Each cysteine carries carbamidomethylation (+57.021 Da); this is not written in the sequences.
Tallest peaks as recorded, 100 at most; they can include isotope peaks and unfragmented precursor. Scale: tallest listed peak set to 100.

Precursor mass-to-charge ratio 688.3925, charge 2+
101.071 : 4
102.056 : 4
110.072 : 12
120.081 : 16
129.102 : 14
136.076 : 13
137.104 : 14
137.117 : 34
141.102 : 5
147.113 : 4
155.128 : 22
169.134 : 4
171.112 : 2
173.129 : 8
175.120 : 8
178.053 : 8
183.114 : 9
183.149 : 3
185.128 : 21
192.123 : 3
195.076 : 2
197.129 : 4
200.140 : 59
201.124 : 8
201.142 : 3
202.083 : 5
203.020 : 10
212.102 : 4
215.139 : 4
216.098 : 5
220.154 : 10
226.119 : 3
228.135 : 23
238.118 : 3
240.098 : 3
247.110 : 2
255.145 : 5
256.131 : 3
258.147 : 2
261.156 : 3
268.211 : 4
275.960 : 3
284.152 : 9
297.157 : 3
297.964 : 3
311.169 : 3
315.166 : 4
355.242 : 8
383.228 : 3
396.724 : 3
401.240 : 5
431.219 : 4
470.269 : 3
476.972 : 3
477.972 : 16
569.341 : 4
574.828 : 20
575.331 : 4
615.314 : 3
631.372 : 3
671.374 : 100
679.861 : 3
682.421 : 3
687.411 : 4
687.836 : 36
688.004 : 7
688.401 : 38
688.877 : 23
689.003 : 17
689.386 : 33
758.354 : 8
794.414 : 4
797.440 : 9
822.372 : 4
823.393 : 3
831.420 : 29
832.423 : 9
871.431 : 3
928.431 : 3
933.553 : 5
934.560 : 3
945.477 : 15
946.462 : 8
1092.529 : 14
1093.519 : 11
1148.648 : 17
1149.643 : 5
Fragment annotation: 101.071 imm. Q, 137.117 y1-H2O, 155.128 y1, 200.140 a2, 201.142 a2 isotope, 228.135 b2, 268.211 y2, 297.157 b3-H2O, 315.166 b3, 355.242 y3, 470.269 y4, 569.341 y5, 574.828 y10++, 575.331 y10++ isotope, 631.372 y11++, 682.421 y6, 797.440 y7, 933.553 y8, 934.560 y8 isotope, 1148.648 y10, 1149.643 y10 isotope
Match: NISQK[Label:13C(6)15N(2)]DIVDSIK[Label:13C(6)15N(2)]
Match probability: 0.99
Modifications: a heavy SILAC label on K5 and a heavy SILAC label on K12; Chemical formula: C46[13C]12H102N12[15N]4O21; Share of listed intensity explained: 27%; Backbone bonds with an ion: 11 of 11; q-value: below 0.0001; Protein: Annexin A3 (ANXA3, P12429); Location: 218-229; Precursor neutral mass: 1374.770 Da

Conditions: Sample details: organism: Homo sapiens; hepatitis C virus; strain: Huh7.5; material: cell lysate streptavidin pull-down; extract: biotinylated proteins, streptavidin enrichment, in-gel trypsin digest. Cleavage enzyme: trypsin. Instrument and fragmentation method: Q Exactive, HCD.